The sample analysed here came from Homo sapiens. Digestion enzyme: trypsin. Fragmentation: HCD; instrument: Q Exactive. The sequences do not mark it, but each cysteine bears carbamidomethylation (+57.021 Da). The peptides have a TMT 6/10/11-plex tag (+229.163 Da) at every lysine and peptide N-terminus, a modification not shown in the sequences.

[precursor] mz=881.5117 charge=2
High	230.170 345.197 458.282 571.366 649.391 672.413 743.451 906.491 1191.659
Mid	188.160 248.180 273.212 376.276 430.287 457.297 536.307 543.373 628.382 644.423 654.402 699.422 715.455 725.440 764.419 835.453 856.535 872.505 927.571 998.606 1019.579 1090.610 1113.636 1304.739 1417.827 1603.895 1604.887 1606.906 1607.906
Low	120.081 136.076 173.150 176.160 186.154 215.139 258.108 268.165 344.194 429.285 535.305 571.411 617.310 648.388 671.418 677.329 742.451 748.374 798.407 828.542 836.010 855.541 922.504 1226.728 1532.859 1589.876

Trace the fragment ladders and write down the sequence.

Converting the precursor at m/z 881.5117 (2+) to neutral mass gives 1761.009 Da.

y-ion series, C-terminus onward, starting at 19.018 (water plus a proton):
y1 376.276: +357.258 = K(+229.16)
y2 536.307: +160.031 = C(+57.02)
y3 649.391: +113.084 = L/I
y4 764.419: +115.028 = D
y5 835.453: +71.034 = A
y6 906.491: +71.038 = A
y7 1019.579: +113.088 = L/I
y8 1090.610: +71.031 = A
y9 1191.659: +101.049 = T
y10 1304.739: +113.080 = L/I
y11 1417.827: +113.088 = L/I
Interval from the last y ion to the full peptide (MH+): 344.19 = D with the terminal +229.16

b series, N-terminal end first, starting from the mass of a proton (1.007):
b1 345.197: +344.190 = D with the terminal +229.16
b2 458.282: +113.085 = L/I
b3 571.366: +113.084 = L/I
b4 672.413: +101.047 = T
b5 743.451: +71.038 = A
b6 856.535: +113.084 = L/I
b7 927.571: +71.036 = A
b8 998.606: +71.035 = A
b9 1113.636: +115.030 = D
b10 1226.728: +113.092 = L/I
MH+ minus water minus the last b ion: 517.28 = a mass that would fit C(+57.02) + K(+229.16)

The spectrum is assigned to DILTAIAADLCK, calculated mass 1761.011 Da. The masses do not tell L from I, so that choice is not read from the ladders.

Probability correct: 0.99
What each peak is:
* 215.139 = internal-LT
* 230.170 = intact tag
* 258.108 = internal-AAD
* 345.197 = b1
* 376.276 = y1
* 430.287 = a2
* 458.282 = b2
* 536.307 = y2
* 543.373 = a3
* 571.366 = b3
* 644.423 = a4
* 649.391 = y3
* 654.402 = b4-H2O
* 672.413 = b4
* 715.455 = a5
* 725.440 = b5-H2O
* 743.451 = b5
* 764.419 = y4
* 828.542 = a6
* 835.453 = y5
* 856.535 = b6
* 872.505 = precursor-H2O++
* 906.491 = y6
* 927.571 = b7
* 998.606 = b8
* 1019.579 = y7
* 1090.610 = y8
* 1113.636 = b9
* 1191.659 = y9
* 1226.728 = b10
* 1304.739 = y10
* 1417.827 = y11